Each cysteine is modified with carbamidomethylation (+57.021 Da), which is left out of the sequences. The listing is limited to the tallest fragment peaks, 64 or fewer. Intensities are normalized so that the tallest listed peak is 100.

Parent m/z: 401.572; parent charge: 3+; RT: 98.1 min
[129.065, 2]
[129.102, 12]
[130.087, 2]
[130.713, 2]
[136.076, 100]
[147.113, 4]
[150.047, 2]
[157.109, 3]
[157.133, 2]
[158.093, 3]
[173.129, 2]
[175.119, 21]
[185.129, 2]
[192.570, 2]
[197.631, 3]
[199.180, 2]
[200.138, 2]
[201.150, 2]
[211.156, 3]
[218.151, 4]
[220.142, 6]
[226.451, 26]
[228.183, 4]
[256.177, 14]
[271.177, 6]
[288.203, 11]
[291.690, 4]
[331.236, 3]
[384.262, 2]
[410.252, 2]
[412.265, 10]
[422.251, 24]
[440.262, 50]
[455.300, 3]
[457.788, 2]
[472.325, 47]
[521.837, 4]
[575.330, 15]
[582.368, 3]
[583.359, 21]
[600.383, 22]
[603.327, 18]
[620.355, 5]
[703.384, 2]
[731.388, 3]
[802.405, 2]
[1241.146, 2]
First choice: RVPSYQALLR
Reliability: very high, 99%
Modifications: none | Elemental formula: C54H91N17O14 | Theoretical neutral mass: 1201.6931 Da | Intensity explained: 79% | Bond coverage: 7 of 9 | Protein match: Collagen alpha-1(VI) chain (COL6A1, P12109) | Position in protein: 1005-1014 | Peptide ends: one end was not made by the enzyme
Interpreted peaks:
[129.065, 2] (?)
[129.102, 12] (?)
[130.087, 2] (?)
[130.713, 2] (?)
[136.076, 100] (imm Y)
[147.113, 4] (?)
[150.047, 2] (?)
[157.109, 3] (y(1)-H2O)
[157.133, 2] (int(AL-CO))
[158.093, 3] (y(1)-NH3)
[173.129, 2] (?)
[175.119, 21] (y(1))
[185.129, 2] (int(AL))
[192.570, 2] (?)
[197.631, 3] (?)
[199.180, 2] (?)
[200.138, 2] (?)
[201.150, 2] (y(3)(2+))
[211.156, 3] (?)
[218.151, 4] (?)
[220.142, 6] (?)
[226.451, 26] (?)
[228.183, 4] (a(2))
[256.177, 14] (b(2))
[271.177, 6] (y(2)-NH3)
[288.203, 11] (y(2))
[291.690, 4] (?)
[331.236, 3] (?)
[384.262, 2] (y(3)-NH3)
[410.252, 2] (?)
[412.265, 10] (a(4))
[422.251, 24] (b(4)-H2O)
[440.262, 50] (b(4))
[455.300, 3] (y(4)-NH3)
[457.788, 2] (?)
[472.325, 47] (y(4))
[521.837, 4] (?)
[575.330, 15] (a(5))
[582.368, 3] (?)
[583.359, 21] (y(5)-NH3)
[600.383, 22] (y(5))
[603.327, 18] (b(5))
[620.355, 5] (?)
[703.384, 2] (a(6))
[731.388, 3] (b(6))
[802.405, 2] (?)
[1241.146, 2] (?)

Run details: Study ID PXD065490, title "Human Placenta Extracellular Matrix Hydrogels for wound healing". The biological source of the sample is Homo sapiens. Experimental condition: material: decellularized placental extracellular matrix. The proteins were cleaved with trypsin. Instrument for these spectra: Orbitrap Exploris 480.